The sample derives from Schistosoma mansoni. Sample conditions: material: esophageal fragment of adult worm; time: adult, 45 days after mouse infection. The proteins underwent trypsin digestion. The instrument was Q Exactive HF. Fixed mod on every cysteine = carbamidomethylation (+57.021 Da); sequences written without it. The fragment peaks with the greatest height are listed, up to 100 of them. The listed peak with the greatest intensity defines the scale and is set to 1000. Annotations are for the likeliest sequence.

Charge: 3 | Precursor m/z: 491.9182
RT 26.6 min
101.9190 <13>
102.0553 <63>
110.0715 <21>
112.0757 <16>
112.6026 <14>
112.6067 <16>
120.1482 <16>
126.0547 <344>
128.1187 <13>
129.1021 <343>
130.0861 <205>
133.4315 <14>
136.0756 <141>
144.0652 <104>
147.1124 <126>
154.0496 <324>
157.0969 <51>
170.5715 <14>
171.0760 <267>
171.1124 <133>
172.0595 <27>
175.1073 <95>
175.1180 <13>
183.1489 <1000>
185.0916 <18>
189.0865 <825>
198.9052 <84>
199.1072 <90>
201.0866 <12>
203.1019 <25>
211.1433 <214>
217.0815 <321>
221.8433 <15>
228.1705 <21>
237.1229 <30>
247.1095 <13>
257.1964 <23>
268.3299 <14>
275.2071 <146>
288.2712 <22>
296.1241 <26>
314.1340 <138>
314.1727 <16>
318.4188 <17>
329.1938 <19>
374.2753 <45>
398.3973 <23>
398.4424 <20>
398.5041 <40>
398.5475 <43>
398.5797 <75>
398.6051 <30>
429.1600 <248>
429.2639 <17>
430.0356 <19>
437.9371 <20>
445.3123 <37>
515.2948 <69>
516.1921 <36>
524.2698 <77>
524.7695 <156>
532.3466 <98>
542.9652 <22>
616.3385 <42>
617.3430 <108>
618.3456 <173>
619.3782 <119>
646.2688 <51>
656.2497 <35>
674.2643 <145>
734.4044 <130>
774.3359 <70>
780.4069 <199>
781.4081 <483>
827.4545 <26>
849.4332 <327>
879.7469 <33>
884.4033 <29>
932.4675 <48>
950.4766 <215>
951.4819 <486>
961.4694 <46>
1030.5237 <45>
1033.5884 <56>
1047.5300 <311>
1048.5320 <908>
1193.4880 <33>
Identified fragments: 147.1124 y1 +K, 275.2071 y2 +K, 374.2753 y3 +V, 445.3123 y4 +A, 532.3466 y5 +S, 619.3782 y6 +S, 734.4044 y7 +D, 849.4332 y8 +D, 950.4766 y9 +T, 1047.5300 y10 +P, 217.0815 b2 +SE, 314.1340 b3 +P, 524.2698 b5 +LP, 129.1021 y1-18, 130.0861 y1-17, 257.1964 y2-18, 932.4675 y9-18, 296.1241 b3-18, 189.0865 a2, 429.1600 PTDD internal, 516.1921 PTDDS internal, 102.0553 imm(E)
Leading candidate: SEPLPTDDSSAVKK
Est. probability: 99%
PTMs: none
Elemental formula: C62H104N16O25
Explained intensity: 37%
Backbone bonds with an ion: 12 of 13
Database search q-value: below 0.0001
Measured neutral mass: 1472.733 Da
Residues the ladder does not order: S1-E2